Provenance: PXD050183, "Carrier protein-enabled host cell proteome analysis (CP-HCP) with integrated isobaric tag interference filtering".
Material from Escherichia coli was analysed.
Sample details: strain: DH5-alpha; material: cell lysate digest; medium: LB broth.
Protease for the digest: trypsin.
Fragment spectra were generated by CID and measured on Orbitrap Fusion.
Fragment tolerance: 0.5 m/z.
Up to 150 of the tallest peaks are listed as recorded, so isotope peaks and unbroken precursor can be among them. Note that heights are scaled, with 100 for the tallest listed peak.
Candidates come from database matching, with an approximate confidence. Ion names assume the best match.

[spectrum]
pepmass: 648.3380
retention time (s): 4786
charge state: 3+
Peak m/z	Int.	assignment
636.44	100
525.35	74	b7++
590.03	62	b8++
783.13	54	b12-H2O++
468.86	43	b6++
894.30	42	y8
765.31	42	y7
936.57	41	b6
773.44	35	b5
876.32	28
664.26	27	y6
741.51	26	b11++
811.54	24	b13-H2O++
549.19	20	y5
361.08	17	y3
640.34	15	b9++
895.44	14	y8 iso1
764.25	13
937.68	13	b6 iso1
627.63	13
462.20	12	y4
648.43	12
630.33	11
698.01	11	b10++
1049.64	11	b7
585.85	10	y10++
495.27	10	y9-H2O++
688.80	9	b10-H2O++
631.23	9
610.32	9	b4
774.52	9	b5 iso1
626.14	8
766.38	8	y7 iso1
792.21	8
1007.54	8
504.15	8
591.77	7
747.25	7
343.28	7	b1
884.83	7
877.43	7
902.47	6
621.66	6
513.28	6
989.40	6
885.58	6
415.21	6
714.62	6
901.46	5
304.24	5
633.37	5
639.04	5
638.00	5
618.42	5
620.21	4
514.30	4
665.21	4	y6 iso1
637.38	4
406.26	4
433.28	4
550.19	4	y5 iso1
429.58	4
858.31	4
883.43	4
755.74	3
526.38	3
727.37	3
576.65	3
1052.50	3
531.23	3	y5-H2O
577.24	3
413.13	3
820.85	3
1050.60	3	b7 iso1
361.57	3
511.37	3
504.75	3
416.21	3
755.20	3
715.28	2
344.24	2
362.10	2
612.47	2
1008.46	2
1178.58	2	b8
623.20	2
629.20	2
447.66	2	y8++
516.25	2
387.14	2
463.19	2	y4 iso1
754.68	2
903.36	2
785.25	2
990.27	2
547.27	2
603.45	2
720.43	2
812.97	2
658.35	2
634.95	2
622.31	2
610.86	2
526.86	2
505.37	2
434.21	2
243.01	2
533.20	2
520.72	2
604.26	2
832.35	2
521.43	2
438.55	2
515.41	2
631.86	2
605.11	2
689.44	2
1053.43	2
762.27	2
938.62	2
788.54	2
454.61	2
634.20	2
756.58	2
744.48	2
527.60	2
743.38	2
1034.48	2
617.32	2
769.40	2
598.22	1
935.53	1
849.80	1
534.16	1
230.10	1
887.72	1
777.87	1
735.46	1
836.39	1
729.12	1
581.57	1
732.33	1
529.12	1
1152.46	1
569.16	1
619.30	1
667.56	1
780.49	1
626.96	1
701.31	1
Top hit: (+229.16)-LPGLYYIETDSTGER
Probability: 0.99
PTMs: a TMT 6/10/11-plex tag on the N-terminus; Molecular formula: C84[13C]4H136N19[15N]O29; Calculated mass: 1941.9887 Da; Precursor mass error: +1.8 ppm; Matched intensity: 57%; Bonds covered: 10 of 14; Protein match: 2-dehydro-3-deoxygluconokinase (kdgK, P37647); Species: Escherichia coli; Neutral mass: 1941.992 Da